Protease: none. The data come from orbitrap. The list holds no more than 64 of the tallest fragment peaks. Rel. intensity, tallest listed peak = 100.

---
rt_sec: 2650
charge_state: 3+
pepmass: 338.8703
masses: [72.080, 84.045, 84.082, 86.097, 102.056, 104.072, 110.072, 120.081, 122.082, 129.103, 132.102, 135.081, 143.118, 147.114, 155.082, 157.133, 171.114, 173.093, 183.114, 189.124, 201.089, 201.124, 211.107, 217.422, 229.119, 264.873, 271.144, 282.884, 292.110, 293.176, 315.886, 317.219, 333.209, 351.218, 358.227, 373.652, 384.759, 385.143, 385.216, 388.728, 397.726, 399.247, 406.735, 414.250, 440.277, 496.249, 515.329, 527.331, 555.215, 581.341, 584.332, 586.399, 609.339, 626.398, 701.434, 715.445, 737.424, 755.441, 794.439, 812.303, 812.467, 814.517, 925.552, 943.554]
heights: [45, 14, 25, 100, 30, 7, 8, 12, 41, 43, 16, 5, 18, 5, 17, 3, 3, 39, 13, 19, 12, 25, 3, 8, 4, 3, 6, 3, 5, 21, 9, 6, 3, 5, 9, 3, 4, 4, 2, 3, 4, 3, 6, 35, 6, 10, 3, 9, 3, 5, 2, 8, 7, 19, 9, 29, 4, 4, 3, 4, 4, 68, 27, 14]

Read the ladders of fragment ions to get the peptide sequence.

The uncharged mass of the precursor at m/z 338.8703 (3+) is 1013.589 Da.

From a start of water plus a proton (19.018), the y ions read from the C-terminal end:
y1 132.102: +113.084 = L/I
y2 189.124: +57.022 = G
y3 317.219: +128.095 = K
y5 586.399: +269.180 = a mass that would fit L/I + R
y6 715.445: +129.046 = E
y7 814.517: +99.072 = V
y8 943.554: +129.037 = E
Remaining mass between the last y ion and MH+: 71.04 = A

The steps fix AEVE[gap 269.180]KGL, where a mass stands for residues that they leave open. L stands for leucine or isoleucine, which have the same mass.

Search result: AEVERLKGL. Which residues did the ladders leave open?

269.180 Da is RL, whose residues add up to 269.185.
Calculated mass 1013.587 Da; observed 1013.589 Da.

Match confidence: confident, 99%
Fragment annotation: imm(V) at 72.08 | imm(E-18) at 84.05 | imm(K-17) at 84.08 | imm(L/I) at 86.10 | imm(E) at 102.06 | y(1) at 132.10 | y(2)-18 at 171.11 | a(2) at 173.09 | y(2) at 189.12 | b(2) at 201.09 | internal EV-28 at 201.12 | internal EV-18 at 211.11 | internal EV at 229.12 | y(3) at 317.22 | y(6)^2 at 358.23 | y(7)-17^2 at 399.25 | internal ERLK at 527.33 | y(5) at 586.40 | y(6) at 715.45 | y(7) at 814.52 | y(8)-18 at 925.55 | y(8) at 943.55